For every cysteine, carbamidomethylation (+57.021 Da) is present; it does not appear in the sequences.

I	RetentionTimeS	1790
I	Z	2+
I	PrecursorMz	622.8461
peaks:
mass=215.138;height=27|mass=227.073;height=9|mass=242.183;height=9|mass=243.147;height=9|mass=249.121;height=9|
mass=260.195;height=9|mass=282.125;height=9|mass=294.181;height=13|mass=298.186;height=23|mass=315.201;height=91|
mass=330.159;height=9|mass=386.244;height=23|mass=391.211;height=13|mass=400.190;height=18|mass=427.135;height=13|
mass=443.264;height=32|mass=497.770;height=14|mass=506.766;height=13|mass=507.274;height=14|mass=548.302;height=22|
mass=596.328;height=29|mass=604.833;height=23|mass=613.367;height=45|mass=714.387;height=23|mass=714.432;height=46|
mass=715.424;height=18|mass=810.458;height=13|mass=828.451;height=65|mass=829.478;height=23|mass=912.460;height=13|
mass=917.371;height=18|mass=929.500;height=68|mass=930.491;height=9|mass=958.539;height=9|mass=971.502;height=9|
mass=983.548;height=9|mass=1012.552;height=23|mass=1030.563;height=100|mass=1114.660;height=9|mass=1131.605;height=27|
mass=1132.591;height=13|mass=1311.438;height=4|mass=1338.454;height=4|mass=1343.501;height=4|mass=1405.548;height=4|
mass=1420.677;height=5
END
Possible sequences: {"LTTTNTGLGAPAK": 0.99}
Calculated mass: 1243.6772 Da; Precursor mass error: +0.3 ppm; Bonds covered: 8 of 12; Source protein: chitinase (GSONMT00001685001, A0A060X7P1); Residues: 274-286; Taxon: Oncorhynchus mykiss; Precursor neutral mass: 1243.678 Da
Peak labels: b2+ 215.138, y3+ 315.201, y4+ 386.244, y5+ 443.264, y11-H2O++ 506.766, y11-NH3++ 507.274, y7+ 613.367, y9-H2O+ 810.458, y9+ 828.451, b10-H2O+ 912.460, y10+ 929.500, b10+ 930.491, y11-H2O+ 1012.552, y11+ 1030.563, y12+ 1131.605

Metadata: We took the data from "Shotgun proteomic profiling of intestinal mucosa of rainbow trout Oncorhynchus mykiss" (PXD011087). Sample species: Oncorhynchus mykiss. Conditions of this sample: material: posterior intestinal mucosa; treatment: Yersinia ruckeri biotype 2 (A7959-11) bath exposure; time: 3 days post exposure; extract: FASP tryptic digest. Digest: trypsin. Instrument | TripleTOF 5600.